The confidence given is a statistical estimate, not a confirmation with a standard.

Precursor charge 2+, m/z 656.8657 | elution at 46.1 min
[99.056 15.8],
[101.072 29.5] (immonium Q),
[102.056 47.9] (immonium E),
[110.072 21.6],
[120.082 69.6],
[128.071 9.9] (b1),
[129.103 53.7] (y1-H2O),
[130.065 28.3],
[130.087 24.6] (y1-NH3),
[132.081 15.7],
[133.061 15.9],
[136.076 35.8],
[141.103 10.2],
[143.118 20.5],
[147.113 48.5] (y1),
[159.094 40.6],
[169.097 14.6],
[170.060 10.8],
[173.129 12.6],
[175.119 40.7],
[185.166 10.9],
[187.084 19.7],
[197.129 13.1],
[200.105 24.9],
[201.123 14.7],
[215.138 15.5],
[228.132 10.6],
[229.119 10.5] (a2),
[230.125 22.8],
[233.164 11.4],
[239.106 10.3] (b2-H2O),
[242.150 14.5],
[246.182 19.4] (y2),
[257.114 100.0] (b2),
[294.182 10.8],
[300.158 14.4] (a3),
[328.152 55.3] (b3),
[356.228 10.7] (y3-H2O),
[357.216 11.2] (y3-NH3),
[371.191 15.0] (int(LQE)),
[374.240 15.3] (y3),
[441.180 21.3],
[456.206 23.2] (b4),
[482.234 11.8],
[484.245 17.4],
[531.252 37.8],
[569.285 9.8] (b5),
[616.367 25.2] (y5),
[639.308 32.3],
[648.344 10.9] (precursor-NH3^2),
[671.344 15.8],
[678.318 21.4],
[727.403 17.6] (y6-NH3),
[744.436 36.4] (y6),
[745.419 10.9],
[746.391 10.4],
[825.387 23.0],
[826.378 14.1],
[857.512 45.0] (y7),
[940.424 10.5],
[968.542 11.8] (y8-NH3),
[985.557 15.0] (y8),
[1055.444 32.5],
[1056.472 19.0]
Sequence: [+27.9949]-VEAQLQELQVK
Confidence: 0.90
Mods: formylation on the N-terminus
Formula: C57H97N15O20
Calculated monoisotopic mass: 1311.7034 Da
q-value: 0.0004
Protein: Myosin-9 (MYH9, P35579)
Residues the ladder does not order: E7-L8

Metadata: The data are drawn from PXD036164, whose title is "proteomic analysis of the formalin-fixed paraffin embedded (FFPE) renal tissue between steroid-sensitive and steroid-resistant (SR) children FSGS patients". Sample: Homo sapiens. Experimental condition: material: kidney biopsy, formalin-fixed paraffin-embedded; clinical group: focal segmental glomerulosclerosis (children). The digestion used trypsin. Acquisition: HCD on Q Exactive HF.